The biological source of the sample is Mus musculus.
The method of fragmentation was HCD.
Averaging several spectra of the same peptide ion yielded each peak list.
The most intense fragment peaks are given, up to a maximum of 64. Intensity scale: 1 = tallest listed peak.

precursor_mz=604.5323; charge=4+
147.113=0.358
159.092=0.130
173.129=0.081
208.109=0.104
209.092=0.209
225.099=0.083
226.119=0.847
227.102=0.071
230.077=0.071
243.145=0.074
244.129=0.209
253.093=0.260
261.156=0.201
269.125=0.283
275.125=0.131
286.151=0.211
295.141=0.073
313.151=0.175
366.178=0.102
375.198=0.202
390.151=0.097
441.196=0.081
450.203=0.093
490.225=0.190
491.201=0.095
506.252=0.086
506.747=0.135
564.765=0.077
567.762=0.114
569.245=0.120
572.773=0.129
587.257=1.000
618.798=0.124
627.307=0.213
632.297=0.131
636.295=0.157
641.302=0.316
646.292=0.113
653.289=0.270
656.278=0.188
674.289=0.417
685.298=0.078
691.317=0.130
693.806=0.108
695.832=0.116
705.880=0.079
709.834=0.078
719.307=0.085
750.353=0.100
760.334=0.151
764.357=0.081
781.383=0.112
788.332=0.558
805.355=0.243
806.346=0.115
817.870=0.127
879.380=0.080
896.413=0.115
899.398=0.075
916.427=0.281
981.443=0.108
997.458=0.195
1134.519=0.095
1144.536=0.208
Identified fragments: 147.113 (y1), 261.156 (y2), 375.198 (y3), 490.225 (y4), 653.289 (y5), 781.383 (y6), 896.413 (y7), 997.458 (y8), 1134.519 (y9), 567.762 (y9^2), 636.295 (y10^2), 693.806 (y11^2), 750.353 (y12^2), 286.151 (b2), 587.257 (b4), 674.289 (b5), 788.332 (b6), 916.427 (b7), 1144.536 (b9), 572.773 (b9^2), 641.302 (b10^2), 709.834 (b11^2), 817.870 (b13^2), 243.145 (y2-H2O), 244.129 (y2-NH3), 764.357 (y6-NH3), 879.380 (y7-NH3), 685.298 (y11-NH3^2), 269.125 (b2-NH3), 569.245 (b4-H2O), 656.278 (b5-H2O), 899.398 (b7-NH3), 450.203 (b7-NH3^2), 506.252 (b8-H2O^2), 506.747 (b8-NH3^2), 632.297 (b10-H2O^2), 646.292 (a5), 760.334 (a6), 225.099 (int(DH-CO)), 230.077 (int(DN)), 253.093 (int(DH)), 275.125 (int(HH)), 366.178 (int(IDH)), 390.151 (int(DHH)), 491.201 (int(DHHT)), 159.092 (W immonium)
Possible peptides:
  ERWDSNKIDHHTDKYDNNK, 98%
Modified residues: none; Chemical formula: C102H151N33O36; Calculated mass: 2414.0999 Da; Intensity explained: 74%; Bonds covered: 16 of 18; From protein: Coagulation factor XIII A chain (F13a1, Q8BH61); Taxon: Mus musculus; Order not fixed by the main ion series: E1-R2, W3-D4